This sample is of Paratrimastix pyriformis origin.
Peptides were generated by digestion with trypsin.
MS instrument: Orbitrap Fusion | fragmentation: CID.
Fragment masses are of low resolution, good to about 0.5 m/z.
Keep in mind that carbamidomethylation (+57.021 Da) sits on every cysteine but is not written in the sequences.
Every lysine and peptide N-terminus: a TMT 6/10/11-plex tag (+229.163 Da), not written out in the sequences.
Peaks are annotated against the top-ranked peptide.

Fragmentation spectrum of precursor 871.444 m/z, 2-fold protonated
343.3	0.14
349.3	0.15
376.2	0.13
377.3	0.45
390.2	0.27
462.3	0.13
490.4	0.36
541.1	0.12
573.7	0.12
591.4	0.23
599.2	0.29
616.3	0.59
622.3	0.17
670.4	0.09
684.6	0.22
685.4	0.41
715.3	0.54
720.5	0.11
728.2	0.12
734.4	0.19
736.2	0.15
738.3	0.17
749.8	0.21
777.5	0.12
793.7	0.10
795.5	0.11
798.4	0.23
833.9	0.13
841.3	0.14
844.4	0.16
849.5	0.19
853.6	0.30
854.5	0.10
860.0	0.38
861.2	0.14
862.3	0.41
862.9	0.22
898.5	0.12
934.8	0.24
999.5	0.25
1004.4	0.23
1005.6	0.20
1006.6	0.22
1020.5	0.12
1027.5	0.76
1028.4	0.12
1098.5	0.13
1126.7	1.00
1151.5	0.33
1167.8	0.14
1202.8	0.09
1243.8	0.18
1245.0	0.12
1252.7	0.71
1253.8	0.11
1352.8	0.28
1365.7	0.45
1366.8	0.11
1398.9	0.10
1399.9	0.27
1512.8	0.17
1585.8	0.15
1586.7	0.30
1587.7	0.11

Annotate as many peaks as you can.
y3 390.2
y5 616.3
y6 715.3
y7 844.4
y8 1004.4
y9 1151.5
y10 1252.7
y11 1365.7
b1 377.3
b2 490.4
b3 591.4
b5 898.5
b6 1027.5
b7 1126.7
b9 1352.8
b4-H2O 720.5
a1 349.3
a2 462.3
a6 999.5
precursor-H2O++ 862.3
b6 isotope 1028.4
y10 isotope 1253.8
y11 isotope 1366.8

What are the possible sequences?
FITFCEVPESQR
Match confidence: 99%

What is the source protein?
Serine/threonine-protein phosphatase (PAPYR_5703, A0ABQ8UMD8), residues 306 to 317.

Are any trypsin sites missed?
The peptide contains none.